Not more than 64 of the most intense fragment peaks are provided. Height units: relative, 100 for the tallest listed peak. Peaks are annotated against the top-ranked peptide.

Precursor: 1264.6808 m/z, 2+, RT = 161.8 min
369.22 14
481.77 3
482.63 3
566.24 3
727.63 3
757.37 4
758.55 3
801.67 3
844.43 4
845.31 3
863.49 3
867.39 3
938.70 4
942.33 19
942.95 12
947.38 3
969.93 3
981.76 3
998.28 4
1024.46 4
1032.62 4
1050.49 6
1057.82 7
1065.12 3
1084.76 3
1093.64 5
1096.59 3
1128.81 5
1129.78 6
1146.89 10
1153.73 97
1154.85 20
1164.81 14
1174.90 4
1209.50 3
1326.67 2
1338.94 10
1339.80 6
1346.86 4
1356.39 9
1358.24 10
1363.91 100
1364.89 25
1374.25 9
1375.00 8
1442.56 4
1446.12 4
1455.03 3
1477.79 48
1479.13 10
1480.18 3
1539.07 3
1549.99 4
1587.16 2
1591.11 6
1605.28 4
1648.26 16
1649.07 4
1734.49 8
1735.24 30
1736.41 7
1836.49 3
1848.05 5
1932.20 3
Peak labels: 369.22 is y3, 482.63 is y4, 942.33 is y8, 1153.73 is y10, 1363.91 is y12, 1477.79 is y13, 1591.11 is y14, 1648.26 is y15, 1735.24 is y16, 1848.05 is y17, 1050.49 is b11, 1164.81 is b12, 1032.62 is b11-18, 1146.89 is b12-18, 1455.03 is b15-17, 1154.85 is y10 13C, 1364.89 is y12 13C, 1649.07 is y15 13C, 1736.41 is y16 13C
Candidates, best first: {"FSTSGLSISGLNPLPNPSYLLPPR at M+1": "90%"}
Modifications: none | Theoretical neutral mass: 2526.3482 Da | Intensity explained: 67% | Protein's organism: Bos taurus

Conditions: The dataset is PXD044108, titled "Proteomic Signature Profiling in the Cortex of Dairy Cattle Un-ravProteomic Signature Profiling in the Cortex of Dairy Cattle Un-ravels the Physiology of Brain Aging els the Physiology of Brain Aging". Material from Bos taurus was analysed. Sample conditions: material: brain cortex; health: healthy; treatment: aged (16-24 years). Peptides were produced with trypsin as the protease. Peptides were fragmented with CID and the spectra were recorded on LTQ Orbitrap. Fragment tolerance: 0.5 m/z.